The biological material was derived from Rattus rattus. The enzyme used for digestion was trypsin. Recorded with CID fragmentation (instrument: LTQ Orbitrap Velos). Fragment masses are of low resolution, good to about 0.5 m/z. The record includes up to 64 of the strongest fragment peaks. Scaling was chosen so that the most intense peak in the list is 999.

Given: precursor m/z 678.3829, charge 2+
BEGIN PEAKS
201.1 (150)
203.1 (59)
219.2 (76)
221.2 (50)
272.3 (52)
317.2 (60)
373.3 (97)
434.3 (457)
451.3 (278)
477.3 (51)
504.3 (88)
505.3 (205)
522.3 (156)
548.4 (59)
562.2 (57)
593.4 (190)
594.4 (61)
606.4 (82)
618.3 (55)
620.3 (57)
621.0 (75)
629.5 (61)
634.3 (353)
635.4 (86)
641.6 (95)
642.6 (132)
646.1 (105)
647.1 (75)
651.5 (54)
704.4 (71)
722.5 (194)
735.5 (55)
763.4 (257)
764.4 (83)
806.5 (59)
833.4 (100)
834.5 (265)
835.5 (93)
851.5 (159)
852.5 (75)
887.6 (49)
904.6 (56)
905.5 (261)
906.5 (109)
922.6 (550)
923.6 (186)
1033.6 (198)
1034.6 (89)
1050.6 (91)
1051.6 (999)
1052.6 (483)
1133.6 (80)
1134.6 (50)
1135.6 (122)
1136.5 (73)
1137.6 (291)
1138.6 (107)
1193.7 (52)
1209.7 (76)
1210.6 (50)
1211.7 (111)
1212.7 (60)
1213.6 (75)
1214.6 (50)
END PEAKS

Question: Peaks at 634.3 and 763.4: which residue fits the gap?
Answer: The difference is 129.1, which corresponds to glutamate (E), residue mass 129.0.

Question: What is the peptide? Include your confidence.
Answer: [+304.2054]-EAEEAAK[+304.2054]
Chance of being right: 99%

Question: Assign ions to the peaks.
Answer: y6 922.6; b1 434.3; b3 634.3; y1 451.3; b5 834.5; b6 905.5; b4 763.4; b2 505.3; y4 722.5; y3 593.4; y6 iso1 923.6; y5 851.5; y2 522.3; b6 iso1 906.5; y5-H2O 833.4; b5 iso1 835.5; y2-H2O 504.3; b3 iso1 635.4; b4 iso1 764.4; a3 606.4; y5 iso1 852.5; y4-H2O 704.4; y3 iso1 594.4; a5 806.5; y6-H2O 904.6; a4 735.5; a2 477.3; b6-H2O 887.6

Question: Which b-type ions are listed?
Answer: b1, b2, b3, b4, b5 and b6.

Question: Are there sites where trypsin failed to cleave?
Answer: There are none.

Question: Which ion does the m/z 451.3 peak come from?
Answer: The ion observed at m/z 451.3 is y1. It represents the last residue (K), charge 1+.